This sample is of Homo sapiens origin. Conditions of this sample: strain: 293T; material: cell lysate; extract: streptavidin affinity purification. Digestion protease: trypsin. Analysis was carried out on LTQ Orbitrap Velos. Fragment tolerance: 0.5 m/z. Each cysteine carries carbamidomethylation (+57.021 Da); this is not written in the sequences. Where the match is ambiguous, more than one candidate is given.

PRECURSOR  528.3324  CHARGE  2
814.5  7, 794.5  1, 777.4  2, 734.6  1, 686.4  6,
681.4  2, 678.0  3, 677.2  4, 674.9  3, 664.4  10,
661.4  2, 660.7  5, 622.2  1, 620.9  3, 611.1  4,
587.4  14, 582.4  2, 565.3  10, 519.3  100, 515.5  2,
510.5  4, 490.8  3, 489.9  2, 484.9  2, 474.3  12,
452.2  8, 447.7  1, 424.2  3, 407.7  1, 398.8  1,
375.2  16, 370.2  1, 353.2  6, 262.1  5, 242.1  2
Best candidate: IQKLVLEGR
Conf.: very likely, 90%
PTMs: none
Monoisotopic mass: 1054.6499 Da
Precursor mass error: +0.3 ppm
Intensity explained: 57%
Backbone bonds with an ion: 3 of 8
Taxon: Homo sapiens
Stretches of unproven order: I1-Q2, L4-V5, L6-R9
Peaks accounted for: 353.2 b3-NH3; 474.3 y4; 519.3 p-H2O++; 565.3 b5-NH3; 582.4 b5; 686.4 y6; 814.5 y7